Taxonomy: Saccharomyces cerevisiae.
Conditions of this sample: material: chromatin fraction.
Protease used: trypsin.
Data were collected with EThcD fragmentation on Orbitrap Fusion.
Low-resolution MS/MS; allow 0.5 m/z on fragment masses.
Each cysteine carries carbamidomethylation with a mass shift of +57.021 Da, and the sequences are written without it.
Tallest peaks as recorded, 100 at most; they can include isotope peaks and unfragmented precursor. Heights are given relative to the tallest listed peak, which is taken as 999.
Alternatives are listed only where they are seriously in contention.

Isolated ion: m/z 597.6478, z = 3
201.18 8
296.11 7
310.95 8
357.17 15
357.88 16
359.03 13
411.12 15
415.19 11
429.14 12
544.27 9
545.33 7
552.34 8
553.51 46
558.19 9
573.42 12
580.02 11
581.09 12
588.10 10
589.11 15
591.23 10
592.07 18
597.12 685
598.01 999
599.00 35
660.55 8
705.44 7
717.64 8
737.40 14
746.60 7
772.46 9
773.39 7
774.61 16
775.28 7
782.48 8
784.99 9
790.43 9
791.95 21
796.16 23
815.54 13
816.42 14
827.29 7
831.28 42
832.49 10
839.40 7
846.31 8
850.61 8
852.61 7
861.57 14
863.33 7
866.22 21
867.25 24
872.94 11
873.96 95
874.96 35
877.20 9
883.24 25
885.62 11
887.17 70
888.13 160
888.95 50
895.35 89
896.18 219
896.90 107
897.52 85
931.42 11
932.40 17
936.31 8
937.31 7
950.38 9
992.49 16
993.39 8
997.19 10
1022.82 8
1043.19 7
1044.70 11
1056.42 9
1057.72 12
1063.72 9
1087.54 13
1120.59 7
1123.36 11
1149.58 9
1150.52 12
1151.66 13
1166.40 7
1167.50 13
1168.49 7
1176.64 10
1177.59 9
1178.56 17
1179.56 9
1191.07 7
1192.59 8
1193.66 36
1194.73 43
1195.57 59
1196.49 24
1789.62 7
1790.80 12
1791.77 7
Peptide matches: {"NLESLIEDRFEALNK": "95%"}
Mods: none
Calculated mass: 1789.9210 Da
Precursor error: +0.3 ppm
Explained intensity: 4%
Cleavages seen: 7 of 14
From protein: Ubiquitin ligase-binding protein BUL2 (BUL2, Q03758)
Protein positions: 486-500
Protein's organism: Saccharomyces cerevisiae
Marked peaks:
z9 2+ 553.51
y8 992.49
z7 861.57
c7 816.42
c9 1087.54
z4 429.14
c8 931.42
c9 2+ 544.27
z5 558.19
y13 2+ 782.48
z6 705.44